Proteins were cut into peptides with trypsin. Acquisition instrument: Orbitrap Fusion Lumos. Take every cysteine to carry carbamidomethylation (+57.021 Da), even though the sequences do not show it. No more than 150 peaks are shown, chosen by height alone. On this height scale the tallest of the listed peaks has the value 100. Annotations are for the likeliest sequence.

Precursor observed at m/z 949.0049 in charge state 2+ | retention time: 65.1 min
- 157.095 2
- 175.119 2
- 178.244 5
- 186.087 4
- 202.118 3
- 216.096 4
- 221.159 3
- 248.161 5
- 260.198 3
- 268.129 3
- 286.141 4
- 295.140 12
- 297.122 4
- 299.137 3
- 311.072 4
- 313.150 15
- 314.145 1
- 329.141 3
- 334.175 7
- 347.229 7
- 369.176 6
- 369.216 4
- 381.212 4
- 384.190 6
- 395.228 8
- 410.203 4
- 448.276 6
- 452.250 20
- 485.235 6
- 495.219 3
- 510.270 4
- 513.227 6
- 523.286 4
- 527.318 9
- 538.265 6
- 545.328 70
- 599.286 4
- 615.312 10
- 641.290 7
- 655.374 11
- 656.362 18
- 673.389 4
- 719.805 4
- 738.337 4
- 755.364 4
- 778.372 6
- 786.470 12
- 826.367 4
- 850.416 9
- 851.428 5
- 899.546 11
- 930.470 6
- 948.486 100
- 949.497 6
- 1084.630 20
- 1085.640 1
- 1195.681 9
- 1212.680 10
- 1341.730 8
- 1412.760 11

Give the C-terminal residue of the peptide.
Lysine, K.

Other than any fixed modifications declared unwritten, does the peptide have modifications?
Nope.

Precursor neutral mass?
The calculation (m/z − 1.00728) × 2 returns 1895.995 Da.

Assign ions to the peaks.
y2 260.198
y3 347.229
y4 448.276
y5 545.328
y6 673.389
y7 786.470
y8 899.546
y10 1084.630
y11 1212.680
y12 1341.730
y13 1412.760
b5 485.235
y5-H2O 527.318
y6-H2O 655.374
y6-NH3 656.362
y11-NH3 1195.681
b6-H2O 538.265
internal QG 186.087
internal SQ 216.096
internal PTS-H2O 268.129
internal PTS 286.141
internal PSQ-H2O 295.140
internal PSQ 313.150
internal QGQ 314.145
internal PSQAE 513.227
internal PSQAEQ 641.290
y10 13C 1085.640

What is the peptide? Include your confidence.
TAPSQAEQGQLLQPTSLK
Conf.: 99%

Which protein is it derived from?
Adenylyl cyclase-associated protein (g.28430, A0A1B6FWV4, Cuerna arida), residues 304 to 321 (other genes whose proteins hold it: 1).

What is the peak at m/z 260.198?
The identity of the m/z 260.198 peak is y2: the last 2 residues (LK), charge 1+.

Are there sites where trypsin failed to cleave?
Zero missed sites.

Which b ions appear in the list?
b5.